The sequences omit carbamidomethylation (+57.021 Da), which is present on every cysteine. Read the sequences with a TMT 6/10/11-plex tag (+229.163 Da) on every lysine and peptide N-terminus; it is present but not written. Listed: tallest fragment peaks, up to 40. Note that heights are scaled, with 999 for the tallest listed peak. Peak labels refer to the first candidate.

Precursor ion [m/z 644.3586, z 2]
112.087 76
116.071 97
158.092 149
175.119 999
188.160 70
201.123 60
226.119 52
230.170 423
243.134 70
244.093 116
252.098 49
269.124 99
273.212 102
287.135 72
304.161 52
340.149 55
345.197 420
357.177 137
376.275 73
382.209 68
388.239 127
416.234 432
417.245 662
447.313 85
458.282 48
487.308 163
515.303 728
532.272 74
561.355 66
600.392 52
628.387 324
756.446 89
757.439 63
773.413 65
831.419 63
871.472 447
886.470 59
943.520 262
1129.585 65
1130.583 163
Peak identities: 112.087 immonium R-NH3 | 158.092 y1-NH3 | 175.119 y1 | 230.170 intact tag | 243.134 int LE | 244.093 int QD | 287.135 y2-NH3 | 304.161 y2 | 345.197 b1 | 357.177 int IQD | 388.239 a2 | 416.234 b2 | 417.245 y3 | 487.308 a3 | 515.303 b3 | 532.272 y4 | 600.392 a4 | 628.387 b4 | 756.446 b5 | 773.413 y6 | 871.472 b6 | 943.520 y8
Interpretation: DAVIQDLER
Estimated probability: 99%
Other contenders: none close
Mods: only the fixed ones
Theoretical neutral mass: 1286.7033 Da
Precursor error: -0.5 ppm
Matched intensity: 82%
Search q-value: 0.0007
Residues the ladder does not order: none

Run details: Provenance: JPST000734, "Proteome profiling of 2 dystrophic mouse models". Material from Mus musculus was analysed. Conditions of this sample: strain: C57BL/6 background; material: tibialis anterior muscle; health: mixed: healthy and Duchenne muscular dystrophy models; time: 80 weeks of age; multiplexed genotypes: wild type, mdx, mdx52 (3 mice each); fraction: IEF fraction 14. The peptides result from digestion with trypsin. Run on Q Exactive, fragmented with HCD.